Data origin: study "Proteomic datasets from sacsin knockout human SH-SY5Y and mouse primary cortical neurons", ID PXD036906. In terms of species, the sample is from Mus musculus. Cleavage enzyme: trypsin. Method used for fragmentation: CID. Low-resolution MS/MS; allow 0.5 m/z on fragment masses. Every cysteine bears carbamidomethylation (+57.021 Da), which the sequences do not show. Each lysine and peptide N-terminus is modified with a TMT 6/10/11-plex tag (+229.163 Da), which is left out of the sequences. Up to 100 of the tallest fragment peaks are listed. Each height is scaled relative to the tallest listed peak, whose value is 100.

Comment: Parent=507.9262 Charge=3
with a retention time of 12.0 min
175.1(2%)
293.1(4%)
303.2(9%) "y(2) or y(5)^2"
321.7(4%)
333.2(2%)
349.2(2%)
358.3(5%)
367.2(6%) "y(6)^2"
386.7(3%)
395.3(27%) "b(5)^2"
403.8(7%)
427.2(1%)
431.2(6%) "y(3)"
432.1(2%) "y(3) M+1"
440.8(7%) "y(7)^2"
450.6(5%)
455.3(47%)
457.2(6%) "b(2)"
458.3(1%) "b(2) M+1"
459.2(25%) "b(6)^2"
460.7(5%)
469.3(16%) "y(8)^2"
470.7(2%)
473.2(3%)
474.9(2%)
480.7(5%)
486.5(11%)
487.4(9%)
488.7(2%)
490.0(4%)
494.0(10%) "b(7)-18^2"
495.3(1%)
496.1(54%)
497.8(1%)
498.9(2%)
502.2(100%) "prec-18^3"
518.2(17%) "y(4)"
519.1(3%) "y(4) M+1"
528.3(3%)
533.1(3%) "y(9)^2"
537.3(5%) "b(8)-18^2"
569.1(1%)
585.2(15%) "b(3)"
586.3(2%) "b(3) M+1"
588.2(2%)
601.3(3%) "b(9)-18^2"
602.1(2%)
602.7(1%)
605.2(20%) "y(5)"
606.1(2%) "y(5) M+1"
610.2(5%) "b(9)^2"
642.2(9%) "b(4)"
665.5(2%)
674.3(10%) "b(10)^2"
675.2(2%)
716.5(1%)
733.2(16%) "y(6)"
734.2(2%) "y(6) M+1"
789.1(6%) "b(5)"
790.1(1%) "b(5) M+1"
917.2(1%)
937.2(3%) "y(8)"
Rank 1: QVQGM[+15.9949]QSSQQR 99%
Modified residues: oxidation on M5
Elemental formula: C57[13C]4H105N20[15N]O22S
Calculated monoisotopic mass: 1520.7568 Da
Error: -0.0 ppm
Intensity explained: 63%
From protein: V-type proton ATPase subunit G 2 (Atp6v1g2, Q9WTT4)
Location: 80-90
Taxon: Mus musculus
Precursor neutral mass: 1520.757 Da